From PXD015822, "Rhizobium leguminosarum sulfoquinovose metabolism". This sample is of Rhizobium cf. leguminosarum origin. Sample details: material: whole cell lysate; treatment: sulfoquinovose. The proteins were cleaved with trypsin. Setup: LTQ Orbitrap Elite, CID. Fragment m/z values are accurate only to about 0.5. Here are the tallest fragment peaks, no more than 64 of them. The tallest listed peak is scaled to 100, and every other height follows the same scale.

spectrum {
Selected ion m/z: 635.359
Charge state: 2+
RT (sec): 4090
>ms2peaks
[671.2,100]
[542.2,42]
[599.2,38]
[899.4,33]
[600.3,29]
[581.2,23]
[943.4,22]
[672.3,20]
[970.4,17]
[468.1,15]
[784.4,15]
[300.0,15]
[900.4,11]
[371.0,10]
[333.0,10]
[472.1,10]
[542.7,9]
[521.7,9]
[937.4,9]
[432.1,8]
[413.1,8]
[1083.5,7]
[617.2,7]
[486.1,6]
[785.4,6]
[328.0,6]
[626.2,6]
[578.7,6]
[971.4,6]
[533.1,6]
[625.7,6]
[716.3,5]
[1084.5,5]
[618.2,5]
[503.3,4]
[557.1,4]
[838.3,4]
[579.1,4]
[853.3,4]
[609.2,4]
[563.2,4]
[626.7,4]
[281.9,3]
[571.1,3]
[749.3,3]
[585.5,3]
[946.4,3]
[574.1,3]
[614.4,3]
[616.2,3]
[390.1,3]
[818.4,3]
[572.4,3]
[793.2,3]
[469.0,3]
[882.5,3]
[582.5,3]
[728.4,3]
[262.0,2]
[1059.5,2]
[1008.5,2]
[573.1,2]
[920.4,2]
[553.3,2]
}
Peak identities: 262.0 (y(2)) | 333.0 (y(3)) | 432.1 (y(4)) | 503.3 (y(5)) | 671.2 (y(7)) | 784.4 (y(8)) | 899.4 (y(9)) | 970.4 (y(10)) | 1083.5 (y(11)) | 542.2 (y(11)^2) | 300.0 (b(3)) | 371.0 (b(4)) | 599.2 (b(6)) | 838.3 (b(9)) | 937.4 (b(10)) | 1008.5 (b(11)) | 468.1 (b(5)-H2O) | 581.2 (b(6)-H2O) | 749.3 (b(8)-H2O) | 469.0 (b(5)-H2O+i) | 672.3 (y(7)+i) | 785.4 (y(8)+i) | 900.4 (y(9)+i) | 971.4 (y(10)+i) | 1084.5 (y(11)+i)
Match: SVLADLPAAVASR
Match probability: 99%
Lower-ranked matches: -
Monoisotopic mass: 1268.7089 Da
Share of listed intensity explained: 66%
Bonds covered: 9 of 12
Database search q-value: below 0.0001